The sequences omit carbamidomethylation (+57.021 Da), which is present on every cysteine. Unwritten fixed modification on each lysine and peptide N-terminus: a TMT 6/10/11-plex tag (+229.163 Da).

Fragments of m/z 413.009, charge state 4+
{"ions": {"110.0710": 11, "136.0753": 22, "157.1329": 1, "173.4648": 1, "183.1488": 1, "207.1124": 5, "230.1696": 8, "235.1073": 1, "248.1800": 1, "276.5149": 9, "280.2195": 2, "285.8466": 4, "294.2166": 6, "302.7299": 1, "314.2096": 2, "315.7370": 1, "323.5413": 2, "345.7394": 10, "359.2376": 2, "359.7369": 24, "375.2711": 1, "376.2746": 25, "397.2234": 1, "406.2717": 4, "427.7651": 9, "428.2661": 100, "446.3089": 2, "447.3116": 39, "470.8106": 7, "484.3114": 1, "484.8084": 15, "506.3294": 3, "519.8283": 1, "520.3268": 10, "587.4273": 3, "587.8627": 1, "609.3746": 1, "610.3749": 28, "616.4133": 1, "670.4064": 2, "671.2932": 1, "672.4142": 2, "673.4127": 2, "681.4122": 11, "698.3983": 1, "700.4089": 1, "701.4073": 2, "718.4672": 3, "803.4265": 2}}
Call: KMHLAYAK [very high]
Modifications: only the fixed ones | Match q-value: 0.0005 | Protein match: Dipeptidyl peptidase 3 (CTHT_0009590, G0S0D1) | Residues: 275-282 | Species: Chaetomium thermophilum
Fragment annotation: 110.0710 immonium H, 136.0753 immonium Y, 207.1124 AY-CO internal, 230.1696 cleaved tag, 235.1073 AY internal, 285.8466 b3 3+, 294.2166 b1 2+, 323.5413 b4 3+, 359.7369 b2 2+, 376.2746 y1, 428.2661 b3 2+, 447.3116 y2, 484.8084 b4 2+, 520.3268 b5 2+, 587.4273 b1, 610.3749 y3, 681.4122 y4, 718.4672 b2

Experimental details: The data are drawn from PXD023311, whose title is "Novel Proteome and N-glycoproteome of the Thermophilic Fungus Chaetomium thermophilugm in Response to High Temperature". The sample is from Thermochaetoides thermophila. Sample details: strain: CGMCC 3.17990; material: mycelium; medium: CCM medium; time: 3 days growth; temperature: 30, 50 and 55 °C mixed in one TMT set; fraction: 16. Enzymatic digestion was performed using trypsin. Mass spectrometer: Q Exactive Plus. Fragmentation method: HCD.